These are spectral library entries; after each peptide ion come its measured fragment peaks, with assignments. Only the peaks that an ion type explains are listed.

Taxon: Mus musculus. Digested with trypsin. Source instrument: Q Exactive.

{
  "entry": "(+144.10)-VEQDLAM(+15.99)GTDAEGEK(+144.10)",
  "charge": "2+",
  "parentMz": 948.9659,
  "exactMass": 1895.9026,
  "mz": [145.109, 216.181, 291.214, 477.279, 501.280, 606.319, 616.306, 677.359, 729.390, 800.425, 1033.491, 1104.527],
  "int": [56, 12, 98, 37, 21, 15, 100, 36, 25, 16, 27, 22],
  "ann": ["whole tag", "a1", "y1", "y3", "b3", "y4", "b4", "y5", "b5", "b6", "y9-CH4SO", "y10-CH4SO"]
}
Estimated probability: 90%

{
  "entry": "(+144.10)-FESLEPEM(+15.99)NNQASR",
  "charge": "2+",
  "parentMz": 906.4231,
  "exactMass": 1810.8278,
  "mz": [112.087, 120.081, 145.109, 158.092, 175.119, 262.151, 264.183, 292.177, 333.188, 393.226, 421.219, 461.246, 480.258, 490.242, 508.253, 558.262, 575.289, 593.342, 603.327, 621.335, 672.305, 689.332, 750.379, 772.370, 998.466, 1127.506, 1240.589, 1327.620],
  "int": [6, 5, 49, 11, 27, 4, 14, 24, 6, 10, 20, 4, 13, 51, 55, 4, 5, 11, 26, 7, 5, 9, 15, 25, 100, 13, 8, 12],
  "ann": ["R-NH3 immonium", "F immonium", "whole tag", "y1-NH3", "y1", "y2", "a1", "b1", "y3", "a2", "b2", "y4", "a3", "b3-H2O", "b3", "y5-NH3", "y5", "a4", "b4-H2O", "b4", "y6-NH3", "y6", "b5", "y7-CH4SO", "y9-CH4SO", "y10-CH4SO", "y11-CH4SO", "y12-CH4SO"]
}
Estimated probability: 98%

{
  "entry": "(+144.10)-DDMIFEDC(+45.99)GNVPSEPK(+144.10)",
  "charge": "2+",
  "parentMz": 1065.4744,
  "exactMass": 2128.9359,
  "mz": [145.109, 260.135, 291.214, 296.124, 314.134, 321.068, 370.257, 375.163, 388.268, 392.143, 436.095, 478.209, 488.194, 499.300, 506.204, 517.310, 586.332, 591.293, 604.342, 619.288, 683.385, 701.395, 738.361, 766.356, 800.463, 867.406, 895.398, 971.527, 1010.425, 1120.525, 1159.424, 1216.443, 1235.549, 1302.490, 1312.471, 1330.486, 1364.596, 1429.556, 1511.660],
  "int": [3, 5, 10, 2, 2, 1, 2, 45, 100, 2, 1, 9, 1, 11, 68, 2, 1, 13, 4, 40, 5, 59, 4, 12, 5, 1, 9, 2, 14, 4, 2, 3, 3, 3, 1, 11, 1, 4, 4],
  "ann": ["whole tag", "b1", "y1", "internal PSE-H2O", "internal PSE", "internal C(+45.99)GN", "y2-H2O", "b2", "y2", "internal FED", "internal DC(+45.99)GN", "a3", "b3-H2O", "y3-H2O", "b3", "y3", "y4-H2O", "a4", "y4", "b4", "y5-H2O", "y5", "a5", "b5", "y6", "a6", "b6", "y8", "b7", "y9", "b8", "b9", "y10", "a10", "b10-H2O", "b10", "y11", "b11", "y12"]
}
Estimated probability: 99%